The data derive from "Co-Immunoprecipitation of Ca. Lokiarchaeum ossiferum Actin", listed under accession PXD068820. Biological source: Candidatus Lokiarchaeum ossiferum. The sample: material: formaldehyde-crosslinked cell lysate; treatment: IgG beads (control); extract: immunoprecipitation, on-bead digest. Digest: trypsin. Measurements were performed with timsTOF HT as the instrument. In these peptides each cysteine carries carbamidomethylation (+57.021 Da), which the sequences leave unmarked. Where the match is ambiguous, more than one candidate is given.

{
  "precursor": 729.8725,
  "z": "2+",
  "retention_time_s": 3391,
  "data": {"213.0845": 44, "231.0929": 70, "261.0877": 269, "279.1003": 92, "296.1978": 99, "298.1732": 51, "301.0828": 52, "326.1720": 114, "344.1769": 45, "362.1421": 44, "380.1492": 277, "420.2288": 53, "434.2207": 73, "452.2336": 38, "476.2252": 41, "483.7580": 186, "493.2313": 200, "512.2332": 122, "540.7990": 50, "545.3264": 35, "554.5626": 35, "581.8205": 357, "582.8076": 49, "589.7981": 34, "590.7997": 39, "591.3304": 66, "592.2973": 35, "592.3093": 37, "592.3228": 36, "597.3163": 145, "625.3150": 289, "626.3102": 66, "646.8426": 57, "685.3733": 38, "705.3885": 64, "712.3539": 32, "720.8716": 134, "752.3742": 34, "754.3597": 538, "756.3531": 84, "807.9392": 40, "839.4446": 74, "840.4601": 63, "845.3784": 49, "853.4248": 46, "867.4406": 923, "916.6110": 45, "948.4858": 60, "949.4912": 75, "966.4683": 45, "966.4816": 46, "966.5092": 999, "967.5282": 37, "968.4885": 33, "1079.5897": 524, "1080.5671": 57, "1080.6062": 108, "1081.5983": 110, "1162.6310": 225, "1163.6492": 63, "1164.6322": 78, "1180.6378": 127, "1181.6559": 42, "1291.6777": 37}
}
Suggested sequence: TLCHIEIVLTEM
Probability: 99%
PTMs: only the fixed ones; Theoretical neutral mass: 1457.7258 Da; Mass error: +3.2 ppm; Explained intensity: 72%; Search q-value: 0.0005; From protein: Large ribosomal subunit protein uL22 (rpl22, A0ABY6HUU2); Protein positions: 144-155; Species: Candidatus Lokiarchaeum
Annotation: 279.1003 (y(2) +EM); 380.1492 (y(3) +T); 493.2313 (y(4) +L); 592.2973 (y(5) +V); 705.3885 (y(6) +I); 512.2332 (b(4)); 625.3150 (b(5) +I); 754.3597 (b(6) +E); 867.4406 (b(7) +I); 434.2207 (b(7)^2); 966.5092 (b(8) +V); 483.7580 (b(8)^2); 1079.5897 (b(9) +L); 1180.6378 (b(10) +T); 261.0877 (y(2)-H2O); 362.1421 (y(3)-H2O); 948.4858 (b(8)-H2O); 1162.6310 (b(10)-H2O); 581.8205 (b(10)-H2O^2); 1291.6777 (b(11)-H2O); 597.3163 (a(5)); 839.4446 (a(7)); 720.8716 (precursor-H2O^2)